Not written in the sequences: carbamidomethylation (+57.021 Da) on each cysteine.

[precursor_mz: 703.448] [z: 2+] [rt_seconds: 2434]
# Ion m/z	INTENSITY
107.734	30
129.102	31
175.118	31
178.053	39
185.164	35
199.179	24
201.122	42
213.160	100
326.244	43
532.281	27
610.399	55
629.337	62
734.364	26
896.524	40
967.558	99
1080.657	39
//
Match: LVIIAANTPPLRK
Reliability: 0.90
Molecular formula: C65H116N18O16
Theoretical neutral mass: 1404.8817 Da
Intensity explained: 61%
Cleavages seen: 5 of 12
Protein's organism: Aspergillus brasiliensis
Measured neutral mass: 1404.881 Da
Order not fixed by the main ion series: L1-V2, A6-T8, P9-K13
Peak identities:
- b(2), 213.160
- y(9), 967.558
- y(5), 610.399
- b(3), 326.244
- y(8), 896.524
- y(10), 1080.657
- a(2), 185.164
- y(1)-H2O, 129.102

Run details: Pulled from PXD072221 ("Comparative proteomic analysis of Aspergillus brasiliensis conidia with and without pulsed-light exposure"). The sample analysed here came from Aspergillus brasiliensis CBS 101740. The sample: strain: CBS 101740; material: conidia; treatment: pulsed light; dose: 1.24 J/cm2. enzyme=trypsin. Which instrument? Q Exactive HF.